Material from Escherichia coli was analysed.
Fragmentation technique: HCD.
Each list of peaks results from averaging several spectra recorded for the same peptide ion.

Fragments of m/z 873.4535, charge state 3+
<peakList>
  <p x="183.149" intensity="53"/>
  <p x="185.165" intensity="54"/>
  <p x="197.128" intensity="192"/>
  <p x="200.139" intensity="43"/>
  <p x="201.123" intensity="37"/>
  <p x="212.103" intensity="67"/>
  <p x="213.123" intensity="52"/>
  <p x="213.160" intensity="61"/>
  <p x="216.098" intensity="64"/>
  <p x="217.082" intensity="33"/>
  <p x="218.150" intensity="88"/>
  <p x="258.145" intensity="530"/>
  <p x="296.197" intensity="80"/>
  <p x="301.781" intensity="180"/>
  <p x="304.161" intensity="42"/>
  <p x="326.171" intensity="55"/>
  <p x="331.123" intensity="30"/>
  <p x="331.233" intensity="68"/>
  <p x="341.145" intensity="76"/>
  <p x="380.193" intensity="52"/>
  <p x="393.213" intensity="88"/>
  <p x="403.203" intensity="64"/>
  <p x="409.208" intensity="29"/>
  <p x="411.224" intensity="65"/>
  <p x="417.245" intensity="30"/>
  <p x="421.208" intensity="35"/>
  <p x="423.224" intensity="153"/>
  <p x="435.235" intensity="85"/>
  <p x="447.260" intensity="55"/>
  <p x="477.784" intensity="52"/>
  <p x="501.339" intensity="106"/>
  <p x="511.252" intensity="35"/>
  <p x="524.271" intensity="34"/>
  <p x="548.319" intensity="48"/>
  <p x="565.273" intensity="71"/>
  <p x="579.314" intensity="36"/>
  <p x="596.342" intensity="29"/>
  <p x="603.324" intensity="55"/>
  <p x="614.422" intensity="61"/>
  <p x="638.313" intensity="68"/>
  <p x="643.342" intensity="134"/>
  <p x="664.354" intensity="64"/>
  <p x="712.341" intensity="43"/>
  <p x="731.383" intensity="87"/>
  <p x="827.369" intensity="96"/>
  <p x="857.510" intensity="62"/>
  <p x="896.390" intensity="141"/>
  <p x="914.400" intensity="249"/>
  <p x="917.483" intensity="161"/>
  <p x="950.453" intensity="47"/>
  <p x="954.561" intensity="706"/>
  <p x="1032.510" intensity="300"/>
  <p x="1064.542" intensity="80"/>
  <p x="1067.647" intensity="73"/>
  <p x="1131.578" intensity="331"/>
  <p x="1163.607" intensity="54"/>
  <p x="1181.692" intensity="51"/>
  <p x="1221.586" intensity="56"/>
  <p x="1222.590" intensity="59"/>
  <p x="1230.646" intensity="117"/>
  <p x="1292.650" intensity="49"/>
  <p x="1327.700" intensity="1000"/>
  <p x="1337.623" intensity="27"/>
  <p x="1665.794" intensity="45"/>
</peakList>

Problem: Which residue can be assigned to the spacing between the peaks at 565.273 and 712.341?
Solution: The gap equals 147.068 and corresponds to phenylalanine (F), which has a residue mass of 147.068.

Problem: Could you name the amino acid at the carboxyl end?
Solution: Lysine, symbol K.

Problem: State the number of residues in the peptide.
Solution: Length: 24 residues.

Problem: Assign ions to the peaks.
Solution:
m/z 218.15: y(2)
m/z 331.23: y(3)
m/z 501.34: y(5)
m/z 614.42: y(6)
m/z 857.51: y(8)
m/z 954.56: y(9)
m/z 477.78: y(9)++
m/z 1067.65: y(10)
m/z 1181.69: y(11)
m/z 380.19: b(3)
m/z 565.27: b(5)
m/z 712.34: b(6)
m/z 827.37: b(7)
m/z 914.40: b(8)
m/z 1221.59: b(11)
m/z 200.14: y(2)-H2O
m/z 201.12: y(2)-NH3
m/z 896.39: b(8)-H2O
m/z 326.17: int PLD
m/z 331.12: int DTN
m/z 341.15: int PNE
m/z 423.22: int PPLD
m/z 511.25: int PNELG
m/z 524.27: int PPLDT
m/z 638.31: int PPLDTN
m/z 1222.59: b(11) iso1

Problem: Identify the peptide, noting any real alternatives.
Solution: IEHGQFDSPPLDTNLPNELGLLAK (0.99)

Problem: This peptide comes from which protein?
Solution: Nitrate/nitrite sensor protein NarQ (narQ, P27896), residues 190 to 213.

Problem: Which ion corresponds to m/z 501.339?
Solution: At m/z 501.339 the ion is y(5), which denotes the last 5 residues (GLLAK), charge 1+.

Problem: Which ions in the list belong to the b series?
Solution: b3, b5, b6, b7, b8 and b11.

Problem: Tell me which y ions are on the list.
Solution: y2, y3, y5, y6, y8, y9, y10 and y11.